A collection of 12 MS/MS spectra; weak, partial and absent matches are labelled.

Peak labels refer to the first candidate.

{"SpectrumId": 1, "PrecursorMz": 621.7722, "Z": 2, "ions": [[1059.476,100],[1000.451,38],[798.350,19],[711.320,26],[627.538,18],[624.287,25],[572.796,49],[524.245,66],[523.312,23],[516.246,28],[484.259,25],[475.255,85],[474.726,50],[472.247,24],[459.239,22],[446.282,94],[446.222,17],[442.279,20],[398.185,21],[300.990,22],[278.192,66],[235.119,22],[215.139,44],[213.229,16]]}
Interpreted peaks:
278.192: y(2)
446.282: y(4)
474.726: y(8)++
516.246: y(9)-H3PO4++
Potential peptides:
#1 IT[Phospho]PHTS[Phospho]PAPR[Label:13C(6)] (low, 60%)
#2 IT[Phospho]PHT[Phospho]SPAPR[Label:13C(6)] (very low, 10%)
#3 none of these (very low, 30%)
Positional isomers that this scan does not fully resolve.
Precursor neutral mass: 1241.530 Da

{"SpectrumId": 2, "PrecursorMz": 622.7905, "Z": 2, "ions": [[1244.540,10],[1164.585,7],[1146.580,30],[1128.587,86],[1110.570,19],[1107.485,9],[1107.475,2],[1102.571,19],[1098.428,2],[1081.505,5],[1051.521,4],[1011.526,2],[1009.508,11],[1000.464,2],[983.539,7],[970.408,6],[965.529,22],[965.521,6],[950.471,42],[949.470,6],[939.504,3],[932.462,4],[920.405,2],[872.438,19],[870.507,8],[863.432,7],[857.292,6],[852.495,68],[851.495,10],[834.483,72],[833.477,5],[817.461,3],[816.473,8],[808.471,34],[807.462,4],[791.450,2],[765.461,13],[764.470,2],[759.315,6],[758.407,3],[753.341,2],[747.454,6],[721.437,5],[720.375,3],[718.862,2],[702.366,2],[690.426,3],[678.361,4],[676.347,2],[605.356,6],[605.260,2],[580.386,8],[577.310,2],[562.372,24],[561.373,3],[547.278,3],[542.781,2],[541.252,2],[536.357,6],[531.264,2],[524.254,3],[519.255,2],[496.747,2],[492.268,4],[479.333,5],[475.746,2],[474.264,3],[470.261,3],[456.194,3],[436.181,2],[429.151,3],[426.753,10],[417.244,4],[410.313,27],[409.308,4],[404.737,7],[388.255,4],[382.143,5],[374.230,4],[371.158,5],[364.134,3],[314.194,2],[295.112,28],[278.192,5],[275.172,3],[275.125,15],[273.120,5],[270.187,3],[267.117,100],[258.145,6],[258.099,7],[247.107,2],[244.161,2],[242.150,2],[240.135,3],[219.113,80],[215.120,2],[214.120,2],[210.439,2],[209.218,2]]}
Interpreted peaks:
410.313: y(3)
577.310: y(4)
678.361: y(5)
863.432: y(7)
950.471: y(8)
475.746: y(8)++
1081.505: y(9)
541.252: y(9)++
295.112: b(2)
382.143: b(3)
479.333: y(4)-H3PO4
580.386: y(5)-H3PO4
765.461: y(7)-H3PO4
852.495: y(8)-H3PO4
932.462: y(8)-H2O
426.753: y(8)-H3PO4++
983.539: y(9)-H3PO4
492.268: y(9)-H3PO4++
364.134: b(3)-H2O
267.117: a(2)
273.120: SGQ internal
Potential peptides:
#1 YMSGQTS[Phospho]PR[Label:13C(6)]K[Label:2H(4)] (high, 99%)
Calculated monoisotopic mass: 1243.5666 Da; Intensity explained: 34%; Backbone bonds with an ion: 6 of 9; Precursor neutral mass: 1243.566 Da

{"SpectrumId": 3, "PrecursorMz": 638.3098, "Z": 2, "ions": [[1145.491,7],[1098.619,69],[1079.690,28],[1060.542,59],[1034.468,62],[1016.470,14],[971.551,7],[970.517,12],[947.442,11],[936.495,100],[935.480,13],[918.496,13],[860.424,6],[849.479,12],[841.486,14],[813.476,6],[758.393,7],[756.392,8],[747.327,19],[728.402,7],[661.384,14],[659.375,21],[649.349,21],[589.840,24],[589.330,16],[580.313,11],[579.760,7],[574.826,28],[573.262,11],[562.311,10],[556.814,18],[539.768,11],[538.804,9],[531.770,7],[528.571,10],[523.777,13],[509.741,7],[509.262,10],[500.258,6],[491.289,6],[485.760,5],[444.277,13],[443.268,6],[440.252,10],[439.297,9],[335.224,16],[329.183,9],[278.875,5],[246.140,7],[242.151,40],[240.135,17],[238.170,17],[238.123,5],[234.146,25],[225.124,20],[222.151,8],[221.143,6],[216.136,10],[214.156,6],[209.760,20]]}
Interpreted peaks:
238.170: y(2)
335.224: y(3)
573.262: y(5)
747.327: y(7)
947.442: y(9)
1034.468: y(10)
242.151: b(2)
329.183: b(3)
221.143: y(2)-NH3
562.311: y(6)-H3PO4
649.349: y(7)-H3PO4
936.495: y(10)-H3PO4
1016.470: y(10)-H2O
225.124: b(2)-NH3
756.392: b(8)-H2O
214.156: a(2)
589.330: precursor-H3PO4++
Potential peptides:
#1 IQSSLSSAS[Phospho]PSK[Label:2H(4)] (fairly high, 85%)
#2 IQSSLSS[Phospho]ASPSK[Label:2H(4)] (very low, 5%)
Positional isomers that this scan does not fully resolve.
Calculated monoisotopic mass: 1274.6057 Da; Intensity explained: 39%; Backbone bonds with an ion: 6 of 11; Precursor neutral mass: 1274.605 Da

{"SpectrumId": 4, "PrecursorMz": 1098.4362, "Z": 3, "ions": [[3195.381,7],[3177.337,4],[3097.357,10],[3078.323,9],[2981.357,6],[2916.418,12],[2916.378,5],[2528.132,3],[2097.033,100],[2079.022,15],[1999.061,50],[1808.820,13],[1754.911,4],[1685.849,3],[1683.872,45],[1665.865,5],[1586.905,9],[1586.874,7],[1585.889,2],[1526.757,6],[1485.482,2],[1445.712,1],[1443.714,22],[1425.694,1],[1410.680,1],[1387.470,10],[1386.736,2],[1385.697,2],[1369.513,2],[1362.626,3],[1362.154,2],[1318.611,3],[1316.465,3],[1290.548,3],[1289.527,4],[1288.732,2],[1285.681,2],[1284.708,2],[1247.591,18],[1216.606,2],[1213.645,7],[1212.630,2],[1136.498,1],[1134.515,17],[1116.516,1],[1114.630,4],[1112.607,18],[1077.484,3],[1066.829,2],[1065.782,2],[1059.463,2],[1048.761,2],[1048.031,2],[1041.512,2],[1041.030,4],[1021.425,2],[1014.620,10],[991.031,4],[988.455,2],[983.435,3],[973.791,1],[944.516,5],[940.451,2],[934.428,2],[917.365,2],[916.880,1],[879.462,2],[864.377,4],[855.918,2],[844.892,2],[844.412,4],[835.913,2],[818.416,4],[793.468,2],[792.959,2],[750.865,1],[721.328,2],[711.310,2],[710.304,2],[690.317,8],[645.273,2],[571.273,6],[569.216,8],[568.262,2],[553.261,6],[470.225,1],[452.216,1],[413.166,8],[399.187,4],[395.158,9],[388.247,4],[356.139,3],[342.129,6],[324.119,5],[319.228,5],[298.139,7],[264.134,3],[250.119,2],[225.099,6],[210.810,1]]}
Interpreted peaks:
690.317: y(6)
818.416: y(7)
1077.484: y(10)
1134.515: y(11)
1247.591: y(12)
1443.714: y(14)
1808.820: y(17)
225.099: b(2)
356.139: b(3)
1485.482: b(15)
1059.463: y(10)-H2O
1116.516: y(11)-H2O
1425.694: y(14)-H2O
1526.757: y(15)-H3PO4
855.918: y(17)-H3PO4++
569.216: b(6)-H3PO4
1021.425: b(12)-H3PO4
1316.465: b(14)-H3PO4
1065.782: precursor-H3PO4+++
Potential peptides:
#1 SHMSGS[Phospho]PGPGGSNT[Phospho]APST[Phospho]PVIGGSDKPGMEEK (very low, 30%)
#2 SHMSGS[Phospho]PGPGGS[Phospho]NTAPST[Phospho]PVIGGSDKPGMEEK (very low, 25%)
#3 SHMS[Phospho]GSPGPGGSNT[Phospho]APST[Phospho]PVIGGSDKPGMEEK (very low, 10%)
#4 SHMS[Phospho]GSPGPGGS[Phospho]NTAPST[Phospho]PVIGGSDKPGMEEK (very low, 10%)
#5 none of these (very low, 25%)
Positional isomers that this scan does not fully resolve.
Precursor neutral mass: 3292.287 Da

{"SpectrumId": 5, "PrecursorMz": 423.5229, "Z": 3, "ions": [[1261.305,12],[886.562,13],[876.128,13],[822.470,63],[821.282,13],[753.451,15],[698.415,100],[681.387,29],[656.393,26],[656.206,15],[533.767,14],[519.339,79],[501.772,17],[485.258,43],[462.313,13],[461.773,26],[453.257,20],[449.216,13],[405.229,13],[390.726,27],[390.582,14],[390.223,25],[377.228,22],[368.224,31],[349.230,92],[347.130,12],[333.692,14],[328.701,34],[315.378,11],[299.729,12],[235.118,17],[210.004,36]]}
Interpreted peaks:
349.230: y(3)
462.313: y(4)
519.339: y(5)
656.393: y(6)
328.701: y(6)++
753.451: y(7)
377.228: y(7)++
822.470: y(8)-H3PO4
485.258: y(9)-H3PO4++
235.118: PH internal
405.229: PHGL internal
Potential peptides:
#1 SNM[Oxidation]S[Phospho]PHGLPAR[Label:13C(6)] (high, 98%)
Calculated monoisotopic mass: 1267.5476 Da; Intensity explained: 47%; Backbone bonds with an ion: 5 of 10; Precursor neutral mass: 1267.547 Da

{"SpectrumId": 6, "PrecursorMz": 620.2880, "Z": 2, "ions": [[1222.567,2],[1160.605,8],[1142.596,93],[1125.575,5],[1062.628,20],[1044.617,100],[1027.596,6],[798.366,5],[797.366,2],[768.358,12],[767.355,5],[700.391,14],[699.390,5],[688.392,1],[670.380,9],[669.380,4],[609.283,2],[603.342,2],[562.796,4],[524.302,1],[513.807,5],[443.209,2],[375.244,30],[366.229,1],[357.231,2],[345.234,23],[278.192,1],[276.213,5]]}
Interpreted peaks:
278.192: y(2)
375.244: y(3)
797.366: y(7)
276.213: b(2)
443.209: b(3)
357.231: y(3)-H2O
699.390: y(7)-H3PO4
345.234: b(3)-H3PO4
609.283: b(5)-H2O
767.355: b(7)-H3PO4
Potential peptides:
#1 R[Label:13C(6)]LS[Phospho]PSAS[Phospho]PPR[Label:13C(6)] (medium, 65%)
#2 R[Label:13C(6)]LS[Phospho]PS[Phospho]ASPPR[Label:13C(6)] (very low, 20%)
Positional isomers that this scan does not fully resolve.
Precursor neutral mass: 1238.561 Da

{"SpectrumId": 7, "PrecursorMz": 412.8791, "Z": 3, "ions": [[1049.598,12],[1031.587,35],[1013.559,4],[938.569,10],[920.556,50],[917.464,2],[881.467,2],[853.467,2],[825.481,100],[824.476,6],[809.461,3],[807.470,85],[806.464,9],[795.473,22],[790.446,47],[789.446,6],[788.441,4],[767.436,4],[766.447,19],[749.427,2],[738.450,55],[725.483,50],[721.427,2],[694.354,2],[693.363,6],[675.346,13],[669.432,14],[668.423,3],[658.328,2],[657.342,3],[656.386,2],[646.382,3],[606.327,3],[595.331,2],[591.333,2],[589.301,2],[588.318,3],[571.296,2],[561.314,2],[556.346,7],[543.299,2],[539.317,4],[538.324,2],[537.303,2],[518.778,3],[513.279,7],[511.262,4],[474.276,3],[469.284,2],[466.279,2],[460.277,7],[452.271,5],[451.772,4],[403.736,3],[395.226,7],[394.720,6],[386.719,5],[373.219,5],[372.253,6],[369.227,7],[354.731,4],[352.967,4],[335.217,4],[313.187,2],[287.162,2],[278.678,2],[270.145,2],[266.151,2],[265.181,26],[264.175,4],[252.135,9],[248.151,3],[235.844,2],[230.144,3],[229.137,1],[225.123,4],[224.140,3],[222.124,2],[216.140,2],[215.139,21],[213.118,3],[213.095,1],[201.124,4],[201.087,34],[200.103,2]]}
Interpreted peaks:
265.181: y(2)
556.346: y(4)
278.678: y(4)++
669.432: y(5)
335.217: y(5)++
518.778: y(8)++
201.087: b(2)
248.151: y(2)-NH3
539.317: y(4)-NH3
738.450: y(6)-H3PO4
825.481: y(7)-H3PO4
938.569: y(8)-H3PO4
373.219: b(7)-H3PO4++
Potential peptides:
#1 AEISS[Phospho]IR[Label:13C(6)]ENK[Label:2H(4)] (fairly high, 90%)
#2 AEIS[Phospho]SIR[Label:13C(6)]ENK[Label:2H(4)] (very low, 10%)
Positional isomers that this scan does not fully resolve.
Calculated monoisotopic mass: 1235.6156 Da; Intensity explained: 32%; Backbone bonds with an ion: 4 of 9; Precursor neutral mass: 1235.615 Da

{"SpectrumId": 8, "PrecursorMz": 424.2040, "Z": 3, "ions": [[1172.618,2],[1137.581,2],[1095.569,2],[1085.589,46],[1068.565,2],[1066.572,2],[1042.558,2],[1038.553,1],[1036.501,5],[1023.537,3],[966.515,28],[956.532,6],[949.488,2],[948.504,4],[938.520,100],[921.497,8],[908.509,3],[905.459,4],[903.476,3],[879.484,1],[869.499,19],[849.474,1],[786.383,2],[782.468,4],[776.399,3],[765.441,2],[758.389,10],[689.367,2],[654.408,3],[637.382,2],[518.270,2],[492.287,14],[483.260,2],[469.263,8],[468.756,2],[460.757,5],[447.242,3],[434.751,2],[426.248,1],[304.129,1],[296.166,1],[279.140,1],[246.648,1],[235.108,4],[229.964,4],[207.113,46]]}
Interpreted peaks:
296.166: y(2)
492.287: y(4)
246.648: y(4)++
654.408: y(5)
782.468: y(6)
869.499: y(7)
1036.501: y(8)
235.108: b(2)
279.140: y(2)-NH3
637.382: y(5)-NH3
765.441: y(6)-NH3
426.248: y(7)-H2O++
938.520: y(8)-H3PO4
1085.589: y(9)-H3PO4
304.129: b(3)-H3PO4
207.113: a(2)
Potential peptides:
#1 SFS[Phospho]SQR[Label:13C(6)]PVDR[Label:13C(6)] (low, 60%)
#2 SFSS[Phospho]QR[Label:13C(6)]PVDR[Label:13C(6)] (very low, 35%)
Positional isomers that this scan does not fully resolve.
Precursor neutral mass: 1269.590 Da

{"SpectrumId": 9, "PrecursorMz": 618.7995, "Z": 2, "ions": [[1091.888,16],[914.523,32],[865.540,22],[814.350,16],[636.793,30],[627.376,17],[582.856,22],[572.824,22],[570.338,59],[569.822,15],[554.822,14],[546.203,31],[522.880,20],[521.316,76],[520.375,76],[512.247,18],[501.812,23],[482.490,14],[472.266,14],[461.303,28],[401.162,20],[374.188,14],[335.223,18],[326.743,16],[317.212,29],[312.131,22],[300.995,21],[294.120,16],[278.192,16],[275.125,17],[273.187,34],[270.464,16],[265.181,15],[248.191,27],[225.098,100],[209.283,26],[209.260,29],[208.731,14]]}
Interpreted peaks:
265.181: y(2)
461.303: y(4)
225.098: b(2)
312.131: b(3)
512.247: b(5)
627.376: y(6)-H3PO4
914.523: y(9)-H3PO4
294.120: b(3)-H2O
Potential peptides:
#1 SHSLSPS[Phospho]PVNK[Label:2H(4)] (high, 98%)
Calculated monoisotopic mass: 1235.5849 Da; Intensity explained: 24%; Backbone bonds with an ion: 5 of 10; Precursor neutral mass: 1235.584 Da

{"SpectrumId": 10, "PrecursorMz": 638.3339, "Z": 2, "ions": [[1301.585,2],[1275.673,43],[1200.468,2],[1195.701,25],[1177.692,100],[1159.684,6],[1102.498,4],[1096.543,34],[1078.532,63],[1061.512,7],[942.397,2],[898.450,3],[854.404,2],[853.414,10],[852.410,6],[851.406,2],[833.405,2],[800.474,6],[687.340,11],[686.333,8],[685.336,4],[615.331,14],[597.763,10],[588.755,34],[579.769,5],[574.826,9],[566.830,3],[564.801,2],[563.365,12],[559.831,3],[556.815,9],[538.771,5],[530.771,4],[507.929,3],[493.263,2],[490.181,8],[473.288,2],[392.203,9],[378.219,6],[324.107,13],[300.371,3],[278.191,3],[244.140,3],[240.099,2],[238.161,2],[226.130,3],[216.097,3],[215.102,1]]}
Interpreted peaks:
238.161: y(2)
686.333: y(6)
800.474: b(8)
378.219: y(4)-H3PO4
852.410: y(8)-H2O
Potential peptides:
#1 SVGR[Label:13C(6)]PSPLAS[Phospho]GR[Label:13C(6)] (medium, 65%)
#2 none of these (very low, 35%)
Precursor neutral mass: 1274.653 Da

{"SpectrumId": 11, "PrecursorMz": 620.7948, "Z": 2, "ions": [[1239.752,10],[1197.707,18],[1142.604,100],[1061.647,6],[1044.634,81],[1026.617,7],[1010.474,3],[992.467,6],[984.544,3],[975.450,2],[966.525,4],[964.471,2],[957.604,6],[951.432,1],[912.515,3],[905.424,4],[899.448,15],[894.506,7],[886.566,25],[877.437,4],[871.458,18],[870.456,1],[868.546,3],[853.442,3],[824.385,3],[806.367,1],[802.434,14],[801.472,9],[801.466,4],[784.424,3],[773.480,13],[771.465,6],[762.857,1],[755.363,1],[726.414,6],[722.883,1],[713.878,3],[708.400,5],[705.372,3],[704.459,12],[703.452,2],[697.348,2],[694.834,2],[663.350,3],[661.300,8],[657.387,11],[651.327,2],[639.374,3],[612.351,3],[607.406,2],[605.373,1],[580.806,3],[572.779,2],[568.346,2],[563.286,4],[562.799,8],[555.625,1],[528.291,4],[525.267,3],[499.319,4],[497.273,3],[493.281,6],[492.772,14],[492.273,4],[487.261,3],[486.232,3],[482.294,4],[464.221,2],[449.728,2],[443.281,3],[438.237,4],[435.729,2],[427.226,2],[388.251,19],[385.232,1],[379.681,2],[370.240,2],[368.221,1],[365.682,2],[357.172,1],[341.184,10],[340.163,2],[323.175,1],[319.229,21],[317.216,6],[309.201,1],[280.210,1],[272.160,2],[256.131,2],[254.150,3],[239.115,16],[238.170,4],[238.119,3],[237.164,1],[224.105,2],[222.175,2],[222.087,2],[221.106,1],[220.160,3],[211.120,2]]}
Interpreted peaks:
222.175: y(2)
319.229: y(3)
486.232: y(4)
705.372: y(6)
802.434: y(7)
272.160: b(3)
755.363: b(7)
388.251: y(4)-H3PO4
607.406: y(6)-H3PO4
704.459: y(7)-H3PO4
784.424: y(7)-H2O
871.458: y(8)-H3PO4
951.432: y(8)-H2O
984.544: y(9)-H3PO4
492.772: y(9)-H3PO4++
528.291: y(10)-H3PO4++
254.150: b(3)-H2O
341.184: b(4)-H3PO4
438.237: b(5)-H3PO4
525.267: b(6)-H3PO4
657.387: b(7)-H3PO4
824.385: b(8)-H3PO4
992.467: b(10)-H3PO4
Potential peptides:
#1 SALS[Phospho]PSK[Label:2H(4)]S[Phospho]PAK[Label:2H(4)] (high, 99%)
Calculated monoisotopic mass: 1239.5753 Da; Intensity explained: 25%; Backbone bonds with an ion: 6 of 10; Precursor neutral mass: 1239.575 Da

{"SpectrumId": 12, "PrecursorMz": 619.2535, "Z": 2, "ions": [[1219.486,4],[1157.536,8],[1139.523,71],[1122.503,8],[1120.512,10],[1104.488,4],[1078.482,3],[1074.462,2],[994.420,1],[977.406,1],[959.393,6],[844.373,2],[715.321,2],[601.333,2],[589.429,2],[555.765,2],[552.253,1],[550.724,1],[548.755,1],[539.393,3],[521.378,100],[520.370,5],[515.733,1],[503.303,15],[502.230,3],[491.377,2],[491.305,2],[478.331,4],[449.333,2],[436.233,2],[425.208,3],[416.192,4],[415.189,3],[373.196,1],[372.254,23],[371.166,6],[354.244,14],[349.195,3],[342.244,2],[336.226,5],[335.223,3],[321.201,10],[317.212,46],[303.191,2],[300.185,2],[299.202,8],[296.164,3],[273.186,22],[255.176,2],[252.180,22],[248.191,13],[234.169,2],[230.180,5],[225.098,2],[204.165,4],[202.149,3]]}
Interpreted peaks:
296.164: y(2)
425.208: y(3)
550.724: y(9)++
225.098: b(2)
715.321: b(7)-H3PO4
844.373: b(8)-H3PO4
959.393: b(9)-H3PO4
Potential peptides:
#1 HSGSR[Label:13C(6)]S[Phospho]DEDR[Label:13C(6)] (low, 45%)
#2 HSGS[Phospho]R[Label:13C(6)]SDEDR[Label:13C(6)] (very low, 30%)
#3 none of these (very low, 25%)
Positional isomers that this scan does not fully resolve.
Precursor neutral mass: 1236.492 Da

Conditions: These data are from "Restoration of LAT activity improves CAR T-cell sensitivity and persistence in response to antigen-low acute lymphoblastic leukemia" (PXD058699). Sample from Homo sapiens. The study asks why CD22BBz CAR T-cells respond poorly to antigen-low leukemia, using SILAC phosphoproteomics. CD22BBz CAR Jurkat cells were co-incubated for 15 minutes with NALM6 cells expressing wild-type or low CD22. Heavy and light CAR-Jurkat cells were mixed per replicate, with label-flip in two of four replicates. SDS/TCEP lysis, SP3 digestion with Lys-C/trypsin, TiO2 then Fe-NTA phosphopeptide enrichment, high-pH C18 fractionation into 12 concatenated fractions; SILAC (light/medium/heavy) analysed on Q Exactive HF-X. The protease used was trypsin. Data were collected on Q Exactive HF-X. Multiply charged fragments may be listed at their singly charged m/z, since the data were charge-deconvoluted.